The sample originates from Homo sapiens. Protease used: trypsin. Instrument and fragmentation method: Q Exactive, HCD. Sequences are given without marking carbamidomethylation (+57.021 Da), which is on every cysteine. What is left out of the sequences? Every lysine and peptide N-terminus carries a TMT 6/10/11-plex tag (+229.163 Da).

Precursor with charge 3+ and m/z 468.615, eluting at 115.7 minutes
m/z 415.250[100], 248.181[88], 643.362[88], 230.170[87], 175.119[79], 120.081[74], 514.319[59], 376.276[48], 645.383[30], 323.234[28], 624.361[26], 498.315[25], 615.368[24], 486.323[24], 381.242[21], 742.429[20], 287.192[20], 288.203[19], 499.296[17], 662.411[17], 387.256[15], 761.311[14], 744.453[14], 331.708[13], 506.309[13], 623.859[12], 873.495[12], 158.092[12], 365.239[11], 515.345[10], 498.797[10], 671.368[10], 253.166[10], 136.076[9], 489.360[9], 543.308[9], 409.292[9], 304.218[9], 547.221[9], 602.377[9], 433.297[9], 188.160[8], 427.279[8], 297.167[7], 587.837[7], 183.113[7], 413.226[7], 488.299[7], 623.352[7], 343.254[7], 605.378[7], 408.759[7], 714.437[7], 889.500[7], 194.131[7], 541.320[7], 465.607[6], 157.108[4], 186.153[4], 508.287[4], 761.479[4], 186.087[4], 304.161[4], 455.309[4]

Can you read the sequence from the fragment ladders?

The precursor m/z of 468.615 at charge 3+ translates to a neutral mass of 1402.823 Da.

Reading from the C-terminal end, the y series starts at water plus a proton (19.018):
y1 175.119: +156.101 = R
y(n) 515.345: +340.226 = an unread stretch
y(n) 662.411: +147.066 = F
y(n) 761.479: +99.068 = V
Delta (MH+ - last y): 642.35 = an unread stretch

b series, N-terminal residue first, counted from a proton (1.007):
b1 287.192: +286.185 = G with the terminal +229.16
b2 415.250: +128.058 = Q
b3 514.319: +99.069 = V
b4 643.362: +129.043 = E
b5 742.429: +99.067 = V
b6 889.500: +147.071 = F

These steps get as far as GQVEVF[340.226]R, leaving the gaps open.

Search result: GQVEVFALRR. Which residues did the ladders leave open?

340.226 = ALR (calculated 340.222)
Peptide mass: 1402.825 Da (calculated).

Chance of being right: 0.99
Marked peaks: 175.119 [y1] | 515.345 [y4] | 662.411 [y5] | 331.708 [y5 2+] | 761.479 [y6] | 381.242 [y6 2+] | 287.192 [b1] | 415.250 [b2] | 514.319 [b3] | 643.362 [b4] | 742.429 [b5] | 889.500 [b6] | 615.368 [b9 2+] | 157.108 [y1-H2O] | 158.092 [y1-NH3] | 427.279 [y3-NH3] | 498.315 [y4-NH3] | 645.383 [y5-NH3] | 744.453 [y6-NH3] | 873.495 [y7-NH3] | 387.256 [a2] | 486.323 [a3] | 714.437 [a5] | 488.299 [internal FALR] | 120.081 [imm(F)] | 230.170 [whole tag]